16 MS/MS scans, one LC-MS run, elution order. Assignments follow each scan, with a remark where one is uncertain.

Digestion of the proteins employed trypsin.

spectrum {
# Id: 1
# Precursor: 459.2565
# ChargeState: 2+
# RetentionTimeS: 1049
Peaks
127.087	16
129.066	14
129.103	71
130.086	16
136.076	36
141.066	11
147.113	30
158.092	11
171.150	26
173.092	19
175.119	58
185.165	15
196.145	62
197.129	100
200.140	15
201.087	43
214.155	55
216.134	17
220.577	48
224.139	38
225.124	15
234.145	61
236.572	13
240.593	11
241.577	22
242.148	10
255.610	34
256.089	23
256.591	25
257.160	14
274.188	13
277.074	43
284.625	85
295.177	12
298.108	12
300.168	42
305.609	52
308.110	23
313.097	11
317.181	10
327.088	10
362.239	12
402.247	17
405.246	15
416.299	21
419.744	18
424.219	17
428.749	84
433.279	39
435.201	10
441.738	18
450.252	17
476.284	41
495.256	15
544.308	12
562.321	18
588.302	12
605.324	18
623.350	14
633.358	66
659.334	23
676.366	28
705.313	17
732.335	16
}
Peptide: QLAEAK[Carbamyl]SK - good, 90%
Explained intensity: 29%
Cleavages seen: 6 of 7
Annotation:
129.103 → y1-H2O
130.086 → y1-NH3
147.113 → y1
214.155 → a2
216.134 → y2-H2O
224.139 → b2-H2O
225.124 → b2-NH3
234.145 → y2
242.148 → b2
295.177 → b3-H2O
405.246 → y3
424.219 → b4-H2O
450.252 → parent-H2O^2
476.284 → y4
495.256 → b5-H2O
588.302 → y5-NH3
605.324 → y5
659.334 → y6-NH3
676.366 → y6

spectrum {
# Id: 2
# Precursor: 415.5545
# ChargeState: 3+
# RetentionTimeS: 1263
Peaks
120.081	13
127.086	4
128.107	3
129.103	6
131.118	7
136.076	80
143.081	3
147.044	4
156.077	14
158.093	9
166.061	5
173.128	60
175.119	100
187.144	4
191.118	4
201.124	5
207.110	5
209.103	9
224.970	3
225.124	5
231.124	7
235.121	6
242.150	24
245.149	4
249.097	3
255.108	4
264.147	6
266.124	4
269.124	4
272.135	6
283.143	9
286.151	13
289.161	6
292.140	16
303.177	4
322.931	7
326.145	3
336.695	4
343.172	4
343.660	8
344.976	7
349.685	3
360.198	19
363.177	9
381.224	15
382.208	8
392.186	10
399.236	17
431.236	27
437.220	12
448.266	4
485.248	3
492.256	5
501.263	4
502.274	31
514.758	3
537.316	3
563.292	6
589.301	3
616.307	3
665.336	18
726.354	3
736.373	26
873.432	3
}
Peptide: SIK[Carbamyl]HAYAAANR - good, 85% / [Carbamyl]-SIKHAYAAANR - speculative, 5%
Explained intensity: 60%
Cleavages seen: 9 of 10
Annotation (first sequence):
136.076 → imm. Y
143.081 → int. AA
158.093 → y1-NH3
173.128 → a2
175.119 → y1
201.124 → b2
209.103 → int. HA
272.135 → y2-NH3
289.161 → y2
343.172 → y3-NH3
360.198 → y3
431.236 → y4
437.220 → y8^2
485.248 → y5-NH3
492.256 → b4-NH3
502.274 → y5
563.292 → b5-NH3
665.336 → y6
726.354 → b6-NH3
736.373 → y7
873.432 → y8

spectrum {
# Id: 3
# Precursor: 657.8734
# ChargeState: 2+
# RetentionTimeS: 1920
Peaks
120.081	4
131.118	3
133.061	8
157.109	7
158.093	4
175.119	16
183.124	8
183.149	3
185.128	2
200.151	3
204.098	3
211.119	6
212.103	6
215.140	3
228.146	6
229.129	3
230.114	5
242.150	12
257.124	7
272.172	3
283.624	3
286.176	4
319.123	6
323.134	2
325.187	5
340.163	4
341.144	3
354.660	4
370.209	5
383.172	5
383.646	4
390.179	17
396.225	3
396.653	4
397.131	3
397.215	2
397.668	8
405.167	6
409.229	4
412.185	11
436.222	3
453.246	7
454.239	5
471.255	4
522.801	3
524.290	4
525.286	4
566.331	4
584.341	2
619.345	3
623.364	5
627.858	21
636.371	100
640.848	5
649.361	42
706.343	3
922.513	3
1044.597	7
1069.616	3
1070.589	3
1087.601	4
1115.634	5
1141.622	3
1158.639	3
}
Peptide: RAPQAVK[Carbamyl]QFAR - good, 85%
Explained intensity: 28%
Cleavages seen: 6 of 10
Annotation:
120.081 → imm. F
157.109 → y1-H2O
158.093 → y1-NH3
175.119 → y1
200.151 → a2
211.119 → b2-NH3
228.146 → b2
229.129 → y2-NH3
396.225 → y6^2
436.222 → b4-NH3
453.246 → b8-NH3^2
524.290 → b5
623.364 → b6
649.361 → parent-NH3^2
922.513 → b8
1070.589 → y9-NH3
1087.601 → y9
1141.622 → y10-NH3
1158.639 → y10

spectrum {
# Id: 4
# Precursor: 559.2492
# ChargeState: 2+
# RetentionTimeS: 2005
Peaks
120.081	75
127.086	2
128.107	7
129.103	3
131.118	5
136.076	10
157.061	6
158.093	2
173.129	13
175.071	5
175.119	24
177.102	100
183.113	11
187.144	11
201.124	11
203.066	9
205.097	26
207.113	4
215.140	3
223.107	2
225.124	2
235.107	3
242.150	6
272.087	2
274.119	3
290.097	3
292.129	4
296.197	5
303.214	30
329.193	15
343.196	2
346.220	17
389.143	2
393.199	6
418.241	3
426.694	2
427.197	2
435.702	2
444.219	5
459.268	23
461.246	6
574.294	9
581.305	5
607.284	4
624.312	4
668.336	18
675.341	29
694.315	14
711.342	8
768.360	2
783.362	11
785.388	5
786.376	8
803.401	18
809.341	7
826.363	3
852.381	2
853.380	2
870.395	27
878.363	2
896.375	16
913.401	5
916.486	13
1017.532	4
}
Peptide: GFSDSYDK[Carbamyl]R - good, 90%
Explained intensity: 55%
Cleavages seen: 7 of 8
Annotation:
120.081 → imm. F
136.076 → imm. Y
158.093 → y1-NH3
175.071 → int. SD-CO
175.119 → y1
177.102 → a2
203.066 → int. SD
205.097 → b2
207.113 → int. FS-CO
235.107 → int. FS
272.087 → int. SDS-H2O
274.119 → b3-H2O
290.097 → int. SDS
292.129 → b3
329.193 → y2-NH3
346.220 → y2
389.143 → b4-H2O
444.219 → y3-NH3
461.246 → y3
607.284 → y4-NH3
624.312 → y4
694.315 → y5-NH3
711.342 → y5
809.341 → y6-NH3
826.363 → y6
896.375 → y7-NH3
913.401 → y7

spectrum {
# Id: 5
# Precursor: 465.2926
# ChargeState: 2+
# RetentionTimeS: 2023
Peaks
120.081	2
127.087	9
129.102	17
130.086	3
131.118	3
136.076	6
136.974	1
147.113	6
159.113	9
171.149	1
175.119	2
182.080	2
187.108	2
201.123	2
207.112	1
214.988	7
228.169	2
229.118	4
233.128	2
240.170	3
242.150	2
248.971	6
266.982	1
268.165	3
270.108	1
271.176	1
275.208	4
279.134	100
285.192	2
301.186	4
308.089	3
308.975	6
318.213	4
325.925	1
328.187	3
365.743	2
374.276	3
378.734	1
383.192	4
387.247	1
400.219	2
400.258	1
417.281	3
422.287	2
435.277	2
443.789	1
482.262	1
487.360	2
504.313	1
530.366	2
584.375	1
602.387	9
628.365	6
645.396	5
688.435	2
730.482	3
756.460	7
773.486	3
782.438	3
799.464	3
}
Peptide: IQAISK[Carbamyl]VK - speculative, 35% / AKENIVKK - speculative, 5%
Annotation (first sequence):
129.102 → y1-H2O
130.086 → y1-NH3
147.113 → y1
228.169 → y2-H2O
242.150 → b2
285.192 → a3
400.258 → y3-NH3
417.281 → y3
504.313 → y4
688.435 → y6
799.464 → y7-NH3

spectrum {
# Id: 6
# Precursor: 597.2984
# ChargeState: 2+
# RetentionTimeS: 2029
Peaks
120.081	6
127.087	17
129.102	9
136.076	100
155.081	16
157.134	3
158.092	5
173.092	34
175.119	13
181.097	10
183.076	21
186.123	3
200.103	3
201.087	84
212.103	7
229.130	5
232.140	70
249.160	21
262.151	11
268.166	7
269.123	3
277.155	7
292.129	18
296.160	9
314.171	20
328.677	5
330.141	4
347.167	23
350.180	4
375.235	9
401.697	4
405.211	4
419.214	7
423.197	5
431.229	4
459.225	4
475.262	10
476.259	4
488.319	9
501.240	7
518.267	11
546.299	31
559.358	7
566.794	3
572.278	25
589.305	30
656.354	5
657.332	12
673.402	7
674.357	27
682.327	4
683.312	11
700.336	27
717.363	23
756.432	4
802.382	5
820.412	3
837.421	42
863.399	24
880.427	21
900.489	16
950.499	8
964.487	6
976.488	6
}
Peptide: EALYQAK[Carbamyl]DGR - good, 90%
Explained intensity: 64%
Cleavages seen: 8 of 9
Annotation:
136.076 → imm. Y
158.092 → y1-NH3
173.092 → a2
175.119 → y1
183.076 → b2-H2O
200.103 → int. QA
201.087 → b2
232.140 → y2
249.160 → int. LY-CO
277.155 → int. LY
292.129 → int. YQ
296.160 → b3-H2O
314.171 → b3
330.141 → y3-NH3
347.167 → y3
350.180 → y6-H2O^2
405.211 → int. LYQ
459.225 → b4-H2O
501.240 → y4-NH3
518.267 → y4
572.278 → y5-NH3
589.305 → y5
700.336 → y6-NH3
717.363 → y6
863.399 → y7-NH3
880.427 → y7
976.488 → y8-NH3

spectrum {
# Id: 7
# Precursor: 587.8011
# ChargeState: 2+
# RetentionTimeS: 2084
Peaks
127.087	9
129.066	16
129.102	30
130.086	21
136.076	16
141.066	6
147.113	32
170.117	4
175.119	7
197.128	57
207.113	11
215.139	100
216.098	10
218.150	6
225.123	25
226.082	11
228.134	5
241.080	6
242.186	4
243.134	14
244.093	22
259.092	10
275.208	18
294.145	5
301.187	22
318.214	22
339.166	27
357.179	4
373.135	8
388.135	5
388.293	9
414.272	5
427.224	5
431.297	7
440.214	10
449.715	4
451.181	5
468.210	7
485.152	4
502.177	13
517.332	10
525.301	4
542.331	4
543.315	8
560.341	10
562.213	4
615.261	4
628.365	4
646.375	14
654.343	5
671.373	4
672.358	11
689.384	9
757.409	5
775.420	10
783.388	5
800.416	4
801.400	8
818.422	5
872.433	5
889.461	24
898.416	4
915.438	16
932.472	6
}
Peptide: ELNEEEIK[Carbamyl]K - good, 90%
Explained intensity: 63%
Cleavages seen: 7 of 8
Annotation:
129.102 → y1-H2O
130.086 → y1-NH3
147.113 → y1
215.139 → a2
216.098 → int. NE-CO
225.123 → b2-H2O
226.082 → int. NE-H2O
228.134 → int. LN
241.080 → int. EE-H2O
243.134 → b2
244.093 → int. NE
259.092 → int. EE
301.187 → y2-NH3
318.214 → y2
339.166 → b3-H2O
357.179 → b3
373.135 → int. NEE
388.135 → int. EEE
414.272 → y3-NH3
431.297 → y3
468.210 → b4-H2O
502.177 → int. NEEE
542.331 → y4-H2O
543.315 → y4-NH3
560.341 → y4
615.261 → b5
671.373 → y5-H2O
672.358 → y5-NH3
689.384 → y5
800.416 → y6-H2O
801.400 → y6-NH3
818.422 → y6
915.438 → y7-NH3
932.472 → y7

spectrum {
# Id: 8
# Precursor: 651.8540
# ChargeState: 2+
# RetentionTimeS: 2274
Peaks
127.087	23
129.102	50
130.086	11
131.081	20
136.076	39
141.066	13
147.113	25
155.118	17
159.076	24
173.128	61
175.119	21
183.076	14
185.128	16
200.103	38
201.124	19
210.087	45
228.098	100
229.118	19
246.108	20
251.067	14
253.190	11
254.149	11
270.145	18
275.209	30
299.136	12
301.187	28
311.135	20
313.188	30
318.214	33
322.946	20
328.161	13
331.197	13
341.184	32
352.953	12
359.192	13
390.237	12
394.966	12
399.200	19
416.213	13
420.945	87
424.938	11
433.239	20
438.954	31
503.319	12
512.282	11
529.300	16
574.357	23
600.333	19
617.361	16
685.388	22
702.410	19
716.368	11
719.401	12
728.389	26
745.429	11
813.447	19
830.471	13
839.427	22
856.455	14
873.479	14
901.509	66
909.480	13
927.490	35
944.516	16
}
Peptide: no confident match

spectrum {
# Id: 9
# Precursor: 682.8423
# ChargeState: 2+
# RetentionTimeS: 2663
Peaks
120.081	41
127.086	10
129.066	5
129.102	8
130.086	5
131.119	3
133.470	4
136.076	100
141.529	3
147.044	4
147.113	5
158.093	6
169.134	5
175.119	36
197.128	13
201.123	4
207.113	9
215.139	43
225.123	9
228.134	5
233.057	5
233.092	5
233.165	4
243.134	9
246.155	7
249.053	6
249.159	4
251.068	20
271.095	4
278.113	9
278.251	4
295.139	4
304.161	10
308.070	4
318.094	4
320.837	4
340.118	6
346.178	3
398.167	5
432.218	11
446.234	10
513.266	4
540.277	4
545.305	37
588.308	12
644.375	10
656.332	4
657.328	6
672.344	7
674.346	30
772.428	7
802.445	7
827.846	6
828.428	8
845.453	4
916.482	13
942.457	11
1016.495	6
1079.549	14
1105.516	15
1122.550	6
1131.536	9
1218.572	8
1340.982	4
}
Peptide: EIYNK[Carbamyl]ELQER - good, 85%
Explained intensity: 52%
Cleavages seen: 7 of 9
Annotation:
136.076 → imm. Y
158.093 → y1-NH3
175.119 → y1
215.139 → a2
225.123 → b2-H2O
243.134 → b2
278.113 → int. YN
304.161 → y2
346.178 → b5^2
432.218 → y3
545.305 → y4
656.332 → y5-H2O
657.328 → y5-NH3
674.346 → y5
828.428 → y6-NH3
845.453 → y6
942.457 → y7-NH3
1105.516 → y8-NH3
1122.550 → y8

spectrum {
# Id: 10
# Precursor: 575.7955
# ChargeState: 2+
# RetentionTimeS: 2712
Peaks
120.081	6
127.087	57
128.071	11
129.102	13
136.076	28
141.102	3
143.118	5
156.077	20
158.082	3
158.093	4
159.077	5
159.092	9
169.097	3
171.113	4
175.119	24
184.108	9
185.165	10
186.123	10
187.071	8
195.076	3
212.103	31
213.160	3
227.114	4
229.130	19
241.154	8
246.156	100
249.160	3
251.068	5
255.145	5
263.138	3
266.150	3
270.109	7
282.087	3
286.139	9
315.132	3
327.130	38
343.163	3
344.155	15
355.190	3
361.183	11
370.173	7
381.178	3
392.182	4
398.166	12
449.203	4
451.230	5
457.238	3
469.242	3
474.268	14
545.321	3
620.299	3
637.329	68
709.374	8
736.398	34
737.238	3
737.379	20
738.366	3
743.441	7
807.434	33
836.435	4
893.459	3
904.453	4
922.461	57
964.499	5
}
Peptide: GK[Carbamyl]DAVYLDAR - good, 90%
Explained intensity: 66%
Cleavages seen: 8 of 9
Annotation:
136.076 → imm. Y
143.118 → int. AV-CO
158.093 → y1-NH3
159.077 → int. DA-CO
171.113 → int. AV
175.119 → y1
187.071 → int. DA
212.103 → b2-NH3
229.130 → b2
246.156 → y2
263.138 → int. VY
286.139 → int. DAV
327.130 → b3-NH3
344.155 → b3
361.183 → y3
392.182 → int. YLD
398.166 → b4-NH3
449.203 → int. DAVY
457.238 → y4-NH3
474.268 → y4
620.299 → y5-NH3
637.329 → y5
736.398 → y6
807.434 → y7
904.453 → y8-H2O
922.461 → y8

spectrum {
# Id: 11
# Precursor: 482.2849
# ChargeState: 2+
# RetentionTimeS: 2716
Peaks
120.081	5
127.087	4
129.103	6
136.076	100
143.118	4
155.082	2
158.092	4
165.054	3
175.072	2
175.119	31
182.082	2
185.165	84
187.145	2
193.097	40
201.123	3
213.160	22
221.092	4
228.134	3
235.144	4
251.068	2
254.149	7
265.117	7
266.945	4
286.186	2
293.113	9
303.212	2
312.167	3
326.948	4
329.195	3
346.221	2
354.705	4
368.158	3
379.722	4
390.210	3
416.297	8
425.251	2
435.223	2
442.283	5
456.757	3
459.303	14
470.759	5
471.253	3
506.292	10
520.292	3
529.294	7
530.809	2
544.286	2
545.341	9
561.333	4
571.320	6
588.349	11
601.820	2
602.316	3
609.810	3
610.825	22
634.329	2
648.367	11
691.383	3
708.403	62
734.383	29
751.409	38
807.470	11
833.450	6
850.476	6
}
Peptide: IVYELK[Carbamyl]R - good, 90%
Explained intensity: 55%
Cleavages seen: 6 of 6
Annotation:
136.076 → imm. Y
158.092 → y1-NH3
175.119 → y1
185.165 → a2
213.160 → b2
265.117 → int. YE-CO
293.113 → int. YE
329.195 → y2-NH3
346.221 → y2
459.303 → y3
571.320 → y4-NH3
588.349 → y4
734.383 → y5-NH3
751.409 → y5
833.450 → y6-NH3
850.476 → y6

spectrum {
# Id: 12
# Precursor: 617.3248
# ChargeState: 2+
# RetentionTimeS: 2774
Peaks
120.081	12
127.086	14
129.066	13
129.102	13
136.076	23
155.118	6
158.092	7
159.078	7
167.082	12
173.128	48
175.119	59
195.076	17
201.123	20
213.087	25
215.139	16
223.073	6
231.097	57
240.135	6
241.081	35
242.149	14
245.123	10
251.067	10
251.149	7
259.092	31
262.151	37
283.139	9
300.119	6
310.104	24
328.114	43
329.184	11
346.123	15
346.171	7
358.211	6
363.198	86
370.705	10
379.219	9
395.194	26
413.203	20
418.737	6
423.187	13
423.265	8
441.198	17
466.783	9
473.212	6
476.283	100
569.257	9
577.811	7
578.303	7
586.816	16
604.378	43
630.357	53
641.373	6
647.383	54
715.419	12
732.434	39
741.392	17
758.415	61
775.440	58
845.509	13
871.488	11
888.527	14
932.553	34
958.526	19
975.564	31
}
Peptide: EESLQK[Carbamyl]LTSR - good, 90%
Explained intensity: 64%
Cleavages seen: 8 of 9
Annotation:
158.092 → y1-NH3
173.128 → int. SL-CO
175.119 → y1
201.123 → int. SL
215.139 → int. LT
231.097 → a2
241.081 → b2-H2O
242.149 → int. LQ
245.123 → y2-NH3
259.092 → b2
262.151 → y2
328.114 → b3-H2O
329.184 → int. SLQ
346.123 → b3
346.171 → y3-NH3
363.198 → y3
379.219 → y6-H2O^2
441.198 → b4-H2O
476.283 → y4
569.257 → b5-H2O
630.357 → y5-NH3
647.383 → y5
758.415 → y6-NH3
775.440 → y6
888.527 → y7
958.526 → y8-NH3
975.564 → y8

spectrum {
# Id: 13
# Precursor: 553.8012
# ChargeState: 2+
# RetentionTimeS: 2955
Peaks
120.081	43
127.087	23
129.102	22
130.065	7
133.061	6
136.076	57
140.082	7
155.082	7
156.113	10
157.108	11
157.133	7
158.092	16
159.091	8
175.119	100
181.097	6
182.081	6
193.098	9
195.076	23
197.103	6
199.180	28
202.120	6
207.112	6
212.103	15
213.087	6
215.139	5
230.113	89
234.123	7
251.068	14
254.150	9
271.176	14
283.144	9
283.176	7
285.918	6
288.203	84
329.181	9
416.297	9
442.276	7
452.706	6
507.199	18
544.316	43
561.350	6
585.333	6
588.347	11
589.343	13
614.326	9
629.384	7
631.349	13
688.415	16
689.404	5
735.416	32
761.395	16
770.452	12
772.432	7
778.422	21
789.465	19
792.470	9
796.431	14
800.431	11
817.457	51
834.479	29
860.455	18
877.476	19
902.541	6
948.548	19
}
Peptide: TQVFGDK[Carbamyl]LR - fair, 65%
Annotation:
120.081 → imm. F
157.108 → y1-H2O
158.092 → y1-NH3
175.119 → y1
202.120 → a2
212.103 → b2-H2O
213.087 → b2-NH3
230.113 → b2
271.176 → y2-NH3
288.203 → y2
329.181 → b3
442.276 → y3-NH3
614.326 → y5-NH3
631.349 → y5
761.395 → y6-NH3
778.422 → y6
860.455 → y7-NH3

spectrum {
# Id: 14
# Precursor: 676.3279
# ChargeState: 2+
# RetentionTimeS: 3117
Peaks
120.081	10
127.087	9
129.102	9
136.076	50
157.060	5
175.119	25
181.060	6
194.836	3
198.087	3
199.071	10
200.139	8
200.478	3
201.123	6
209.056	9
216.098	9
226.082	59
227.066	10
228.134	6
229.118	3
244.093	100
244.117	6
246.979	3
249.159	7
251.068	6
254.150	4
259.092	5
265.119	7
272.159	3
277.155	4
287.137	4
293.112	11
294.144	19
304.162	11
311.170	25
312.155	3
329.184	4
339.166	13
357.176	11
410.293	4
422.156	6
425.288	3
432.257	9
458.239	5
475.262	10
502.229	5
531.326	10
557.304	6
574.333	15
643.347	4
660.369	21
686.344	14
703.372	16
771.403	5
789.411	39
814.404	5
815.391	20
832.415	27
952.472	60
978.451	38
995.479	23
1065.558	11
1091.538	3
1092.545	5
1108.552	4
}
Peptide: ENIYEEVK[Carbamyl]ER - good, 90%
Explained intensity: 64%
Cleavages seen: 8 of 9
Annotation:
136.076 → imm. Y
175.119 → y1
200.139 → int. NI-CO
201.123 → int. EV-CO
216.098 → a2
226.082 → b2-H2O
227.066 → b2-NH3
228.134 → int. NI
229.118 → int. EV
244.093 → b2
249.159 → int. IY-CO
259.092 → int. EE
265.119 → int. YE-CO
277.155 → int. IY
287.137 → y2-NH3
293.112 → int. YE
304.162 → y2
329.184 → a3
339.166 → b3-H2O
357.176 → b3
422.156 → int. YEE
458.239 → y3-NH3
475.262 → y3
502.229 → b4-H2O
557.304 → y4-NH3
574.333 → y4
686.344 → y5-NH3
703.372 → y5
814.404 → y6-H2O
815.391 → y6-NH3
832.415 → y6
978.451 → y7-NH3
995.479 → y7
1091.538 → y8-NH3

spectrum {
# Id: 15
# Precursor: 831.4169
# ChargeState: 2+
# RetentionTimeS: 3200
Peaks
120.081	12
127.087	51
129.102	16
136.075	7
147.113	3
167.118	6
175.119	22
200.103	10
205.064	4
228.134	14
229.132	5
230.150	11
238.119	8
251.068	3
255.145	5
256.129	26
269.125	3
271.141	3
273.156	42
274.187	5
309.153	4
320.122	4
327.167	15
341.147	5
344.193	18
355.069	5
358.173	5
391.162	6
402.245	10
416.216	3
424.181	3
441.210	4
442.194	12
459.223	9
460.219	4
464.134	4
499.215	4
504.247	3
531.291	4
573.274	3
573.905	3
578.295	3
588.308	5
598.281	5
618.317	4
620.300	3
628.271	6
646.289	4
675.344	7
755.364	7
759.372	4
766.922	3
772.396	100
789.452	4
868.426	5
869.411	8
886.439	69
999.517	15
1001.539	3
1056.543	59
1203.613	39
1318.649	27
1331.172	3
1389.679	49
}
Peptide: TK[Carbamyl]ADFGINPGSEQVR - good, 90%
Explained intensity: 76%
Cleavages seen: 13 of 14
Annotation:
120.081 → imm. F
175.119 → y1
228.134 → int. IN
255.145 → b2-H2O
256.129 → b2-NH3
269.125 → int. NPG
273.156 → b2
274.187 → y2
320.122 → int. DFG
327.167 → b3-NH3
344.193 → b3
358.173 → int. K[Carbamyl]AD
391.162 → int. ADFG
402.245 → y3
441.210 → b4-H2O
442.194 → b4-NH3
459.223 → b4
499.215 → int. PGSEQ
531.291 → y4
598.281 → int. PGSEQV
618.317 → y5
646.289 → b6-NH3
675.344 → y6
755.364 → y7-NH3
759.372 → b7-NH3
772.396 → y7
868.426 → y8-H2O
869.411 → y8-NH3
886.439 → y8
999.517 → y9
1056.543 → y10
1203.613 → y11
1318.649 → y12
1389.679 → y13

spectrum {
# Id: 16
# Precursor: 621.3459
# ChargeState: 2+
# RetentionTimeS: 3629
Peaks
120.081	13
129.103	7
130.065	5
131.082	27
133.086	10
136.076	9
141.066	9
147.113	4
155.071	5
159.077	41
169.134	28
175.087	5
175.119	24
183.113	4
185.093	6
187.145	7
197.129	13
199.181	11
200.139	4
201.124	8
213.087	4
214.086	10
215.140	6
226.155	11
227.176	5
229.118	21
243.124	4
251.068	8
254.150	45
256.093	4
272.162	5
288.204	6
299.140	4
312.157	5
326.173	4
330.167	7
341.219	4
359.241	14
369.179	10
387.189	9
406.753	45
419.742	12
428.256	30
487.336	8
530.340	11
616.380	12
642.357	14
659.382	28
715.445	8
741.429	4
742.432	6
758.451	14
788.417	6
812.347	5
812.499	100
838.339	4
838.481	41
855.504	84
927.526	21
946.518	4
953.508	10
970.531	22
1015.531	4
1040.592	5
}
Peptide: GTLDPVEK[Carbamyl]ALR - good, 90%
Explained intensity: 62%
Cleavages seen: 9 of 10
Annotation:
131.082 → a2
141.066 → b2-H2O
159.077 → b2
169.134 → int. PV-CO
175.119 → y1
185.093 → int. DP-CO
187.145 → int. TL-CO
197.129 → int. PV
201.124 → int. LD-CO
213.087 → int. DP
215.140 → int. TL
229.118 → int. LD
254.150 → b3-H2O
272.162 → b3
288.204 → y2
312.157 → int. DPV
326.173 → int. LDP
330.167 → int. TLD
359.241 → y3
369.179 → b4-H2O
387.189 → b4
419.742 → y7-NH3^2
428.256 → y7^2
530.340 → y4
642.357 → y5-NH3
659.382 → y5
741.429 → y6-NH3
758.451 → y6
838.481 → y7-NH3
855.504 → y7
953.508 → y8-NH3
970.531 → y8